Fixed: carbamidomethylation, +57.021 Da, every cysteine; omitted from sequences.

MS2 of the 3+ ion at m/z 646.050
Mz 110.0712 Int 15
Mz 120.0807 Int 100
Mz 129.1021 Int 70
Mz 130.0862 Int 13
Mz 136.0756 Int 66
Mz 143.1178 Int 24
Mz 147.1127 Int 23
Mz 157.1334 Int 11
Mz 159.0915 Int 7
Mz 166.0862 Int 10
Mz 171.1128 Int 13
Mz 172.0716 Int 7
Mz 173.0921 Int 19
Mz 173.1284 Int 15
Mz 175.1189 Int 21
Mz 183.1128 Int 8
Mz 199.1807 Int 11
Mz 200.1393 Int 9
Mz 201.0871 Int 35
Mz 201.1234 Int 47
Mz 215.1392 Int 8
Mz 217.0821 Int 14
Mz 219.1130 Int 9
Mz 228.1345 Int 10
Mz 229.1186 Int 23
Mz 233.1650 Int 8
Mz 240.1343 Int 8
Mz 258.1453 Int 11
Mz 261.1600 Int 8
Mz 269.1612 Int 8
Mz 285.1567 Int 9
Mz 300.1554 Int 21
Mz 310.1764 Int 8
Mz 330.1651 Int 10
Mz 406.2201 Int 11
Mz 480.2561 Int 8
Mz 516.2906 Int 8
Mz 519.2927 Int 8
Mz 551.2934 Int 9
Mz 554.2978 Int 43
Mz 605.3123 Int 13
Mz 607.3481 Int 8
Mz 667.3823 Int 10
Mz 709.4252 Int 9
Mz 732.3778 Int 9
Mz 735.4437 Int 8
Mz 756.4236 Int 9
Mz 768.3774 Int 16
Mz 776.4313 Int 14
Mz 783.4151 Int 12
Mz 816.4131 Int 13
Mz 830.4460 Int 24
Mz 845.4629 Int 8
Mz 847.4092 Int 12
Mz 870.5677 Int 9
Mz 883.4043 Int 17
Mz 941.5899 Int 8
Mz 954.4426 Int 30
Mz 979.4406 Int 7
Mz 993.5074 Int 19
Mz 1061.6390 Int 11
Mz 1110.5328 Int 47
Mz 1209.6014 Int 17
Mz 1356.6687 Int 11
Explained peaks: 120.0807 = immonium F, 129.1021 = y1-H2O, 147.1127 = y1, 776.4313 = b8, 130.0862 = y1-NH3, 1061.6390 = y10, 709.4252 = y14^2, 735.4437 = y6, 607.3481 = y5, 519.2927 = b5
Potential peptides: {"GSFKVSAVVGGLVKTIM[Oxidation]VK": "strong"}
Explained intensity: 24% | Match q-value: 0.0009 | Neutral mass: 1935.128 Da

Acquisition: For digestion, trypsin was used. The instrument was Orbitrap Exploris 480, and the fragmentation method was HCD.